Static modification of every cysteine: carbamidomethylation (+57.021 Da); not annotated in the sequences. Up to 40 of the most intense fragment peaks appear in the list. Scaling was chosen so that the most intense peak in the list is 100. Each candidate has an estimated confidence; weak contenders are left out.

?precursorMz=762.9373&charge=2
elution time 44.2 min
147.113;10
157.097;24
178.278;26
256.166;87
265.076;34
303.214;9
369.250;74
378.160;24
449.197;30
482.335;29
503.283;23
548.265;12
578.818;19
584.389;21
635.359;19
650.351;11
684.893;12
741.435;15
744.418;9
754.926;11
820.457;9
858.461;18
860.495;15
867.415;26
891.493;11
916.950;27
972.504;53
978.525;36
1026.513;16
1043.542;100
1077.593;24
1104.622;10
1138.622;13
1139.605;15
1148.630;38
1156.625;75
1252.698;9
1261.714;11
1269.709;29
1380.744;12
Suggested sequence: (+43.01)-LVILANNCPALRK
Certainty: fairly high
Mods: carbamylation on the N-terminus; Chemical formula: C66H117N21O18S; Calculated monoisotopic mass: 1523.8606 Da; Precursor mass error: -0.4 ppm; Backbone bonds with an ion: 10 of 12; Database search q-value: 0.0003; Residues whose order the peaks leave open: P9-L11
Labelled peaks:
147.113;10 y(1)
157.097;24 b(1)
178.278;26 ?
256.166;87 b(2)
265.076;34 ?
303.214;9 y(2)
369.250;74 b(3)
378.160;24 ?
449.197;30 ?
482.335;29 b(4)
503.283;23 ?
548.265;12 ?
578.818;19 y(10)²⁺
584.389;21 y(5)
635.359;19 y(11)²⁺
650.351;11 ?
684.893;12 y(12)²⁺
741.435;15 ?
744.418;9 y(6)
754.926;11 ?
820.457;9 ?
858.461;18 y(7)
860.495;15 ?
867.415;26 ?
891.493;11 ?
916.950;27 ?
972.504;53 y(8)
978.525;36 ?
1026.513;16 y(9)-NH3
1043.542;100 y(9)
1077.593;24 ?
1104.622;10 ?
1138.622;13 ?
1139.605;15 y(10)-NH3
1148.630;38 ?
1156.625;75 y(10)
1252.698;9 ?
1261.714;11 ?
1269.709;29 y(11)
1380.744;12 ?

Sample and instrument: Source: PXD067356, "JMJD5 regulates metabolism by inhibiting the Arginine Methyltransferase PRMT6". Organisms in this study: Homo sapiens and Mus musculus. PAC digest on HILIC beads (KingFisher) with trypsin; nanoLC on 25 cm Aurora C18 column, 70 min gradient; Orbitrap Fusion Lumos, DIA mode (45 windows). Sample conditions: genotype: JMJD5 wild type. Digestion of the proteins employed trypsin. Spectra were recorded on Orbitrap Fusion Lumos using HCD fragmentation.